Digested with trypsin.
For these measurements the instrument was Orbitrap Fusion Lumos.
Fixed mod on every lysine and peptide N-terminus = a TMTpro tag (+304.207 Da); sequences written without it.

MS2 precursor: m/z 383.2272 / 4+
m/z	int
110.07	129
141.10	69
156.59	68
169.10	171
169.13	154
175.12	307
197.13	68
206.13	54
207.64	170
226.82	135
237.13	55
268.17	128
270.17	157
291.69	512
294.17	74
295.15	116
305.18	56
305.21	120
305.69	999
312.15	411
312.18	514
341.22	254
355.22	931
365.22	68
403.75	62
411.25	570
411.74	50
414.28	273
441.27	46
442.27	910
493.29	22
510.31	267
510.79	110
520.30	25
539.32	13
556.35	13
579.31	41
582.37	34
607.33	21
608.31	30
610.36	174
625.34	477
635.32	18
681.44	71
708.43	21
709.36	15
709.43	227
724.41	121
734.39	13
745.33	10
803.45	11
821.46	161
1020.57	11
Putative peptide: HPAVPVDVVHR, 99%
Calculated monoisotopic mass: 1528.8799 Da
Mass error: -0.1 ppm
Matched intensity: 86%
Order not fixed by the main ion series: none
Fragment ions:
- Imm-H, 110.07
- PA-CO internal, 141.10
- y2++, 156.59
- PA internal, 169.10
- VP-CO internal, 169.13
- y1, 175.12
- VP internal, 197.13
- y3++, 206.13
- VH internal, 237.13
- PAV internal, 268.17
- b2++, 270.17
- y2-H2O, 294.17
- y2-NH3, 295.15
- cleaved tag, 305.21
- b3++, 305.69
- PVD internal, 312.15
- y2, 312.18
- b4++, 355.22
- PAVP internal, 365.22
- b5++, 403.75
- y3, 411.25
- a1, 414.28
- b1, 442.27
- y4-NH3, 493.29
- y4, 510.31
- b7++, 510.79
- b2, 539.32
- PAVPVD internal, 579.31
- a3, 582.37
- y5-H2O, 607.33
- y5-NH3, 608.31
- b3, 610.36
- y5, 625.34
- a4, 681.44
- b4, 709.43
- y6, 724.41
- y7-H2O, 803.45
- y7, 821.46
- b7, 1020.57